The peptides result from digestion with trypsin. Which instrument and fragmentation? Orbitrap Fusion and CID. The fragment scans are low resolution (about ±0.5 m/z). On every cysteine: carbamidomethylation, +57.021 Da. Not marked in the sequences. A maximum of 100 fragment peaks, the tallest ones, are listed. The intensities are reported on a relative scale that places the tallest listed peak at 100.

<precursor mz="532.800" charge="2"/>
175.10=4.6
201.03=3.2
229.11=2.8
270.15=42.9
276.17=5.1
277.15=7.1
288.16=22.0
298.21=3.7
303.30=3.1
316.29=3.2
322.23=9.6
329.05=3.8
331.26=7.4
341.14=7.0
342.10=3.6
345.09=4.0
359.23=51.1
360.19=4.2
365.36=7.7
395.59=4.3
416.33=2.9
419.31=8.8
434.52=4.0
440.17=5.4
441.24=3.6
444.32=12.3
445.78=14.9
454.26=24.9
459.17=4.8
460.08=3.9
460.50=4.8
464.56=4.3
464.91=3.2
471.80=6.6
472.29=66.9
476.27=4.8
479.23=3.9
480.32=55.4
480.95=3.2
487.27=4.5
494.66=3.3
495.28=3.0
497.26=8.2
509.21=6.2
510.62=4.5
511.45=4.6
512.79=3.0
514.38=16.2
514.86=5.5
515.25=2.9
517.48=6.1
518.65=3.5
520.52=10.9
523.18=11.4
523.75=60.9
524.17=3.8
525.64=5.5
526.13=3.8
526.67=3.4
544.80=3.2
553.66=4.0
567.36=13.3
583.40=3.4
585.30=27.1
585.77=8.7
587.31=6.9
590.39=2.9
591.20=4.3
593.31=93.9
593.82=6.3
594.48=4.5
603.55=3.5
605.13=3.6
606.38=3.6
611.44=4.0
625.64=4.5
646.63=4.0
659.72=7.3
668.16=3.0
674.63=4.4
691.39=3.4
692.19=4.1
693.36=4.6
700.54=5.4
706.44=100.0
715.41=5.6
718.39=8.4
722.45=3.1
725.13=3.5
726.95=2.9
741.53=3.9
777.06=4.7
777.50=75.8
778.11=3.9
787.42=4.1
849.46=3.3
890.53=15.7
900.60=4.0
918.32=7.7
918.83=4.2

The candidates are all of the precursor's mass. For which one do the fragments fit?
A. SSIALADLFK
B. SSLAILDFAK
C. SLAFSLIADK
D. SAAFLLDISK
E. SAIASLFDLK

It is B, SSLAILDFAK.

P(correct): 0.99
What each peak is:
175.10,b(2)
270.15,b(3)-H2O
288.16,b(3)
331.26,a(4)
341.14,b(4)-H2O
359.23,b(4)
360.19,b(4) 13C
444.32,a(5)
445.78,y(8)++
454.26,b(5)-H2O
472.29,b(5)
480.32,y(4)
523.75,prec-H2O++
567.36,b(6)-H2O
585.30,b(6)
593.31,y(5)
706.44,y(6)
777.50,y(7)
890.53,y(8)
900.60,b(9)-H2O